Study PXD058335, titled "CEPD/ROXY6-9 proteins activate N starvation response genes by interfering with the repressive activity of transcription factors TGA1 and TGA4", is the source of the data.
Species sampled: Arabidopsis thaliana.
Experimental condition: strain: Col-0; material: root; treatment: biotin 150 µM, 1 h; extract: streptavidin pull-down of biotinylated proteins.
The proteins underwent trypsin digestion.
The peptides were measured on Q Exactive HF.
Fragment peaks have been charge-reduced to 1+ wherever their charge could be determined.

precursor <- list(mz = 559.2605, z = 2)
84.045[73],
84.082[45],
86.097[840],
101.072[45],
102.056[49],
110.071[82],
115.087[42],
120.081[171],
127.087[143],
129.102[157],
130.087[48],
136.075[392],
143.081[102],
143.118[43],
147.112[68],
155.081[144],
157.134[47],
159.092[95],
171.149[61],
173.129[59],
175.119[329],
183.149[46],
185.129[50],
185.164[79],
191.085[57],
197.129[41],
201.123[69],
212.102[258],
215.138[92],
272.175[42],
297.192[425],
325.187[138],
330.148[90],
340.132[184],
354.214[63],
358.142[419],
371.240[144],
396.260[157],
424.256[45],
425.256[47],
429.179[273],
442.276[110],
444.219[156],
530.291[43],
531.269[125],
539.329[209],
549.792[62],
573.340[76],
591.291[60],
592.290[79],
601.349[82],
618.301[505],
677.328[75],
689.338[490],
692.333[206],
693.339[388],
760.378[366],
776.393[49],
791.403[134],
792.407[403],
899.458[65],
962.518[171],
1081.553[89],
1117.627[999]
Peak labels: y1 175.119 | y3 371.240 | y4 531.269 | y5 618.301 | y6 689.338 | y7 760.378 | b3 358.142 | b4 429.179 | y3-NH3 354.214 | b3-H2O 340.132 | a3 330.148 | imm L/I 86.097
Rank 1: C(+39.99)TIAASC(+57.02)PVR, 0.70